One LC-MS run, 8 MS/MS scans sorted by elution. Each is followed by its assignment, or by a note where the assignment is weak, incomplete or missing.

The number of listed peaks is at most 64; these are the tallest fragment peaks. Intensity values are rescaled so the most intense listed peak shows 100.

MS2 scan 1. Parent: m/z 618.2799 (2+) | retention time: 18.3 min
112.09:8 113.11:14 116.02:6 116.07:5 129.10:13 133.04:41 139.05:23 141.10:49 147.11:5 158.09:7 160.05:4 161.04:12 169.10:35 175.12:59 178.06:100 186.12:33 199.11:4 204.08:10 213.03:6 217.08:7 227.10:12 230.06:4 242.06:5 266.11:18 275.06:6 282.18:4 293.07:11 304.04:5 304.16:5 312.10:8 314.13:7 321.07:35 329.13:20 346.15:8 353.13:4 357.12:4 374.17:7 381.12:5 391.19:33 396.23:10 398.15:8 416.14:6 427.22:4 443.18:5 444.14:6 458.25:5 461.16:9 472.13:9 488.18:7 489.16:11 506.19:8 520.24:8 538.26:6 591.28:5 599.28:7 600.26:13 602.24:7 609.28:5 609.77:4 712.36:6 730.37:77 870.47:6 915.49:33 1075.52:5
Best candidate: C[Carbamidomethyl]C[Carbamidomethyl]K[Carbamidomethyl]LPESER
Reliability: 90%
Annotated peaks:
m/z 112.09: Imm-R-NH3
m/z 133.04: a1
m/z 158.09: y1-NH3
m/z 175.12: y1
m/z 199.11: internal PE-CO
m/z 217.08: internal ES
m/z 227.10: internal PE
m/z 293.07: a2
m/z 304.16: y2
m/z 314.13: internal PES
m/z 321.07: b2
m/z 346.15: internal C[Carbamidomethyl]K[Carbamidomethyl]
m/z 374.17: y3-NH3
m/z 391.19: y3
m/z 443.18: internal PESE
m/z 458.25: y7²⁺
m/z 488.18: b3-H2O
m/z 489.16: b3-NH3
m/z 506.19: b3
m/z 520.24: y4
m/z 538.26: y8²⁺
m/z 599.28: y5-H2O
m/z 600.26: y5-NH3
m/z 602.24: b4-NH3
m/z 609.28: precursor-H2O²⁺
m/z 609.77: precursor-NH3²⁺
m/z 712.36: y6-H2O
m/z 730.37: y6
m/z 915.49: y7
m/z 1075.52: y8

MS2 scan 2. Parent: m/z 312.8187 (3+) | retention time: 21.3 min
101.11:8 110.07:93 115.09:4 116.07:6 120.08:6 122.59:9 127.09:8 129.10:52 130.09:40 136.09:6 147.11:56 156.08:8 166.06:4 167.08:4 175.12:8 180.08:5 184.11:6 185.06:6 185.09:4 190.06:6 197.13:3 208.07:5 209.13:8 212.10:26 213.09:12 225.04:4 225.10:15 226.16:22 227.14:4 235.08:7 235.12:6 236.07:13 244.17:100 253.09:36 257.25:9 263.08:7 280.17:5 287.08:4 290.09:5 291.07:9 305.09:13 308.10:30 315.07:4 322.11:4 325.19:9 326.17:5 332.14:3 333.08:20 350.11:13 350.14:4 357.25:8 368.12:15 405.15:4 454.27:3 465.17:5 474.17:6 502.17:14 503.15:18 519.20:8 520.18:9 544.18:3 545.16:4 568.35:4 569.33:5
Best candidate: DDHPN[Deamidated]LPK
Reliability: 90%
Other possibilities: DHDPN[Deamidated]LPK (5%)
The peaks leave doubt about the order of one residue pair.
Annotated peaks, taking the likeliest candidate:
m/z 101.11: Imm-K
m/z 110.07: Imm-H
m/z 122.59: y2²⁺
m/z 129.10: y1-H2O
m/z 130.09: y1-NH3
m/z 147.11: y1
m/z 185.09: internal PN[Deamidated]-CO
m/z 213.09: internal PN[Deamidated]
m/z 225.10: internal DH-CO
m/z 226.16: y2-H2O
m/z 227.14: y2-NH3
m/z 235.12: internal HP
m/z 244.17: y2
m/z 253.09: internal DH
m/z 326.17: internal PN[Deamidated]L
m/z 350.11: b3-H2O
m/z 350.14: internal DHP
m/z 357.25: y3
m/z 368.12: b3
m/z 454.27: y4-H2O
m/z 465.17: b4
m/z 569.33: y5

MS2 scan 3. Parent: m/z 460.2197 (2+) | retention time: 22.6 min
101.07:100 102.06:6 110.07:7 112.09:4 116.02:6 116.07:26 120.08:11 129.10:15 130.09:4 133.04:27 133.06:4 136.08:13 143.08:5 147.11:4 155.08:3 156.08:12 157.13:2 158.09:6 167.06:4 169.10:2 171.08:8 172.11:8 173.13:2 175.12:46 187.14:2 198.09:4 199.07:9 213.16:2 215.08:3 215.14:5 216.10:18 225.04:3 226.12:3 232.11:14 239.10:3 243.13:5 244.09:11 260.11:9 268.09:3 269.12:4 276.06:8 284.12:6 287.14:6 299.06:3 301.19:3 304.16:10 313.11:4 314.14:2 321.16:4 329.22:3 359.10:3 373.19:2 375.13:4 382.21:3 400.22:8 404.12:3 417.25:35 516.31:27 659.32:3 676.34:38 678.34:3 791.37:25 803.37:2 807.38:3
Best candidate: [Carbamidomethyl]-ADC[Carbamidomethyl]VLER
Reliability: 85%
Annotated peaks:
m/z 101.07: a1
m/z 102.06: Imm-E
m/z 112.09: Imm-R-NH3
m/z 133.04: Imm-C(cam)
m/z 158.09: y1-NH3
m/z 175.12: y1
m/z 213.16: internal VL
m/z 215.14: internal LE-CO
m/z 216.10: a2
m/z 232.11: internal C[Carbamidomethyl]V-CO
m/z 243.13: internal LE
m/z 244.09: b2
m/z 260.11: internal C[Carbamidomethyl]V
m/z 276.06: internal DC[Carbamidomethyl]
m/z 287.14: y2-NH3
m/z 304.16: y2
m/z 373.19: internal C[Carbamidomethyl]VL
m/z 375.13: internal DC[Carbamidomethyl]V
m/z 400.22: y3-NH3
m/z 404.12: b3
m/z 417.25: y3
m/z 516.31: y4
m/z 659.32: y5-NH3
m/z 676.34: y5
m/z 791.37: y6

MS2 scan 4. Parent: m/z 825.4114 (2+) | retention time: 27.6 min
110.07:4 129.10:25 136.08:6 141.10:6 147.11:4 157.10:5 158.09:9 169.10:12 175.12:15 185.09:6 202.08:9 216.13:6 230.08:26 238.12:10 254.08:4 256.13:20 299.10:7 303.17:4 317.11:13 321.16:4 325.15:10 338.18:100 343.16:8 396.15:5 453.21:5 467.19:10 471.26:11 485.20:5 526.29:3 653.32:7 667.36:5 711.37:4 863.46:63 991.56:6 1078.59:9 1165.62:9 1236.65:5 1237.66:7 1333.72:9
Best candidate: [Carbamidomethyl]-GDSPASSKPISIDYR
Reliability: 70%
Annotated peaks:
m/z 136.08: Imm-Y
m/z 141.10: internal PA-CO
m/z 157.10: internal SP-CO
m/z 158.09: y1-NH3
m/z 169.10: internal PA
m/z 175.12: y1
m/z 185.09: internal SP
m/z 202.08: a2
m/z 216.13: internal SK
m/z 230.08: b2
m/z 238.12: internal SPA-H2O
m/z 256.13: internal SPA
m/z 299.10: b3-H2O
m/z 303.17: internal SSK
m/z 317.11: b3
m/z 321.16: y2-NH3
m/z 338.18: y2
m/z 343.16: internal SPAS
m/z 396.15: b4-H2O
m/z 453.21: y3
m/z 467.19: b5-H2O
m/z 471.26: internal PASSK
m/z 485.20: b5
m/z 526.29: internal PISID
m/z 653.32: y5
m/z 667.36: y12²⁺
m/z 863.46: y7
m/z 991.56: y8
m/z 1078.59: y9
m/z 1165.62: y10
m/z 1236.65: y11
m/z 1237.66: y11 M+1
m/z 1333.72: y12

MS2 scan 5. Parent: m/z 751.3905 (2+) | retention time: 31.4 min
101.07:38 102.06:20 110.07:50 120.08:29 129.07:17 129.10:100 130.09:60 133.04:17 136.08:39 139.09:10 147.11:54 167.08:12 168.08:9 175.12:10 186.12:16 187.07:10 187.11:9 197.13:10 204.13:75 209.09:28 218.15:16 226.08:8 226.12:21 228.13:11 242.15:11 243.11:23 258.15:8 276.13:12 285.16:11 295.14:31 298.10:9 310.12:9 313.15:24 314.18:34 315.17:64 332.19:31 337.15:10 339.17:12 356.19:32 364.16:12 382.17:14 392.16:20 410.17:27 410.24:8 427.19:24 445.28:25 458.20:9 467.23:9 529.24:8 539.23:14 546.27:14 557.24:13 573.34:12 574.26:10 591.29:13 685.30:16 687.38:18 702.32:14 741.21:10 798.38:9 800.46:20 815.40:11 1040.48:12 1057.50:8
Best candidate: KN[Ammonia-loss]SNFQLNQLQGK
Reliability: 75%
Annotated peaks:
m/z 101.07: Imm-Q
m/z 120.08: Imm-F
m/z 129.10: y1-H2O
m/z 130.09: y1-NH3
m/z 147.11: y1
m/z 186.12: y2-H2O
m/z 187.11: y2-NH3
m/z 204.13: y2
m/z 209.09: b2-NH3
m/z 226.12: b2
m/z 228.13: internal LN
m/z 242.15: internal QL
m/z 243.11: internal NQ
m/z 276.13: internal FQ
m/z 285.16: a3
m/z 295.14: b3-H2O
m/z 313.15: b3
m/z 314.18: y3-H2O
m/z 315.17: y3-NH3
m/z 332.19: y3
m/z 356.19: internal QLN
m/z 410.17: b4-NH3
m/z 427.19: b4
m/z 445.28: y4
m/z 546.27: a5
m/z 557.24: b5-NH3
m/z 573.34: y5
m/z 574.26: b5
m/z 685.30: b6-NH3
m/z 687.38: y6
m/z 702.32: b6
m/z 798.38: b7-NH3
m/z 800.46: y7
m/z 815.40: b7
m/z 1040.48: b9-NH3
m/z 1057.50: b9

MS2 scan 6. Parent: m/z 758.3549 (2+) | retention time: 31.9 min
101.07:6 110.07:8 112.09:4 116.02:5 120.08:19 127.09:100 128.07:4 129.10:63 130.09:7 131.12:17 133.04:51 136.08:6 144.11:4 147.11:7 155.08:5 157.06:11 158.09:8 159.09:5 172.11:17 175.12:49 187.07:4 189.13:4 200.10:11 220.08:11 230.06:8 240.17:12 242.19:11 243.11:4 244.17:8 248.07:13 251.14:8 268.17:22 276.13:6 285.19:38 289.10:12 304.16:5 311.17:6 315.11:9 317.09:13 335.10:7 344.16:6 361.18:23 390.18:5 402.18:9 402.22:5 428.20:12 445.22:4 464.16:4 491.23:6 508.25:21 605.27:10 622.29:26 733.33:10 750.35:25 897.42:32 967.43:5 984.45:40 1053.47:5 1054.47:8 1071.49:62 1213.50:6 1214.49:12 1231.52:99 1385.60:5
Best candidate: [Carbamyl]-LKC[Carbamidomethyl]SSFQNFGER
Reliability: 75%
Other possibilities: LK[Carbamyl]C[Carbamidomethyl]SSFQNFGER (15%)
The doubt is over which residue is modified.
Annotated peaks, taking the likeliest candidate:
m/z 101.07: Imm-Q
m/z 112.09: Imm-R-NH3
m/z 120.08: Imm-F
m/z 129.10: a1
m/z 133.04: Imm-C(cam)
m/z 158.09: y1-NH3
m/z 175.12: y1
m/z 187.07: internal GE
m/z 220.08: internal C[Carbamidomethyl]S-CO
m/z 230.06: internal C[Carbamidomethyl]S-H2O
m/z 243.11: internal QN
m/z 248.07: internal C[Carbamidomethyl]S
m/z 268.17: b2-NH3
m/z 276.13: internal FQ
m/z 285.19: b2
m/z 304.16: y2
m/z 317.09: internal C[Carbamidomethyl]SS-H2O
m/z 335.10: internal C[Carbamidomethyl]SS
m/z 344.16: y3-NH3
m/z 361.18: y3
m/z 390.18: internal FQN
m/z 428.20: b3-NH3
m/z 445.22: b3
m/z 491.23: y4-NH3
m/z 508.25: y4
m/z 605.27: y5-NH3
m/z 622.29: y5
m/z 733.33: y6-NH3
m/z 750.35: y6
m/z 897.42: y7
m/z 967.43: y8-NH3
m/z 984.45: y8
m/z 1053.47: y9-H2O
m/z 1054.47: y9-NH3
m/z 1071.49: y9
m/z 1213.50: y10-H2O
m/z 1214.49: y10-NH3
m/z 1231.52: y10

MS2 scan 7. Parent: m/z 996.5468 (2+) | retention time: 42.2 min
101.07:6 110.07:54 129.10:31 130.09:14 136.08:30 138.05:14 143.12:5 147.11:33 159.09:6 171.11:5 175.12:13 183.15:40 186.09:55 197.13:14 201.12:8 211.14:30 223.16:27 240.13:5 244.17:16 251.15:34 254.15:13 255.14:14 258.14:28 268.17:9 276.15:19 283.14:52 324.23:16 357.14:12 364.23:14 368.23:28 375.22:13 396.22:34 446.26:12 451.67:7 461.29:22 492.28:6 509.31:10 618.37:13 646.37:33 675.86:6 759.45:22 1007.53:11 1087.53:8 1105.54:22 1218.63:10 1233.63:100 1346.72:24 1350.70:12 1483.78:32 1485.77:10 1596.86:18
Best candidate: ANPILHIPEELTPVAVEK and a sodium ion in place of a proton (+21.982 Da), position not fixed by the fragments
Reliability: 90%
Annotated peaks:
m/z 110.07: Imm-H
m/z 129.10: y1-H2O
m/z 130.09: y1-NH3
m/z 143.12: internal VA-CO
m/z 147.11: y1
m/z 171.11: internal VA
m/z 183.15: internal PI-CO
m/z 186.09: b2
m/z 197.13: internal PV
m/z 211.14: internal PI
m/z 223.16: internal LH-CO
m/z 251.15: internal LH
m/z 255.14: a3
m/z 258.14: y2-H2O
m/z 268.17: internal PVA
m/z 276.15: y2
m/z 283.14: b3
m/z 324.23: internal PIL
m/z 364.23: internal ILH
m/z 368.23: a4
m/z 375.22: y3
m/z 396.22: b4
m/z 446.26: y4
m/z 461.29: internal PILH
m/z 492.28: b5-NH3
m/z 509.31: b5
m/z 618.37: a6
m/z 646.37: b6
m/z 675.86: b12²⁺
m/z 759.45: b7
m/z 1007.53: y9
m/z 1233.63: y11
m/z 1346.72: y12
m/z 1350.70: b12
m/z 1483.78: y13
m/z 1596.86: y14

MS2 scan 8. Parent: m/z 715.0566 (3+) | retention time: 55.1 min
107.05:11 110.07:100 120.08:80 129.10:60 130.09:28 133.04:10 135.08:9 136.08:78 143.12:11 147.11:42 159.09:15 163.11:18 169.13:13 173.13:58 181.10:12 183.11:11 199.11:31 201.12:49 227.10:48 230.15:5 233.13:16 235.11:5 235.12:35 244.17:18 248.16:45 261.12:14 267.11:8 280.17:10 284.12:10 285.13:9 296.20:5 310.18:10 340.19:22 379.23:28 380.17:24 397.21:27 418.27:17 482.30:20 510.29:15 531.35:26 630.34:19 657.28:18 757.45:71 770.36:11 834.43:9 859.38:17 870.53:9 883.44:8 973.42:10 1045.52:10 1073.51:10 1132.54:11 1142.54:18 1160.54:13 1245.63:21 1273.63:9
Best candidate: LSISGTYDLTSILPELGITK with a sodium ion in place of a proton (+21.982 Da); the site is not settled
Reliability: 90%
Annotated peaks:
m/z 129.10: y1-H2O
m/z 130.09: y1-NH3
m/z 136.08: Imm-Y
m/z 147.11: y1
m/z 173.13: a2
m/z 183.11: b2-H2O
m/z 199.11: internal PE-CO
m/z 201.12: b2
m/z 227.10: internal PE
m/z 230.15: y2-H2O
m/z 248.16: y2
m/z 296.20: b3-H2O
m/z 340.19: internal LPE
m/z 379.23: y7²⁺
m/z 397.21: internal PELG
m/z 418.27: y4
m/z 510.29: internal PELGI
m/z 531.35: y5
m/z 757.45: y7
m/z 859.38: b8
m/z 870.53: y8
m/z 1045.52: a10
m/z 1073.51: b10
m/z 1132.54: a11
m/z 1142.54: b11-H2O
m/z 1160.54: b11
m/z 1245.63: a12
m/z 1273.63: b12

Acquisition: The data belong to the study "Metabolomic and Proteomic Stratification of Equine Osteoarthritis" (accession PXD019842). Sample organism: Equus caballus. The protease here was trypsin. These spectra were measured on Q Exactive.